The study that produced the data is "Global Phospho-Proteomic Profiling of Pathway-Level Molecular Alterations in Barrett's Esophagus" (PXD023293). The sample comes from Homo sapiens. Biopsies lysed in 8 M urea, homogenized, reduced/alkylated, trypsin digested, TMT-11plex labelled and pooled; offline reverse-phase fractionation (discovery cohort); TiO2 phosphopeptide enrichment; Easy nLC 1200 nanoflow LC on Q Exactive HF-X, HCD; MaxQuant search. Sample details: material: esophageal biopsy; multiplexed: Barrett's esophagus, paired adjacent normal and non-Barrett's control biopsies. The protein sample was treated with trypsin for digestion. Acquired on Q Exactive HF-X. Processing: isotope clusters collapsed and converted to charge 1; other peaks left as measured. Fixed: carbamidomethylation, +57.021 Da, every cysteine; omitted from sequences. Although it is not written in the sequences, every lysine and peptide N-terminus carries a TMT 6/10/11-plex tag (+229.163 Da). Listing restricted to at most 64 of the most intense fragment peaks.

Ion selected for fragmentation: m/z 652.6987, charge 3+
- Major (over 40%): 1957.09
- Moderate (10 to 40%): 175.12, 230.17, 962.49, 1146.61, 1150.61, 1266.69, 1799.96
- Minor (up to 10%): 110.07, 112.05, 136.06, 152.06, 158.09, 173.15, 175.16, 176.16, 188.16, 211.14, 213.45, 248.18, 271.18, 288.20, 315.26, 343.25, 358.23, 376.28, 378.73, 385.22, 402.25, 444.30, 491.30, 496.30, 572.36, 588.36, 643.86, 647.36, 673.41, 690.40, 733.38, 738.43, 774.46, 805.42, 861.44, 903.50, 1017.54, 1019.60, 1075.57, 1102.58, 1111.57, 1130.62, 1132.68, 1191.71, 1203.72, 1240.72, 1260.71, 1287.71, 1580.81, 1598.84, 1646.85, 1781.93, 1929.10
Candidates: {"QCLKYDAQDK": "high"}
PTMs: only the fixed ones
Bond coverage: 5 of 9
Protein match: Small ribosomal subunit protein mS27 (MRPS27, Q92552)
Species: Homo sapiens
Observed mass: 1955.074 Da
Residues whose order the peaks leave open: C2-Y5, A7-Q8
Interpreted peaks: 230.17 [tag ion], 358.23 [b(1)], 376.28 [y(1)], 491.30 [y(2)], 690.40 [y(4)], 805.42 [y(5)], 1266.69 [b(6)], 1580.81 [b(9)], 1598.84 [y(9)]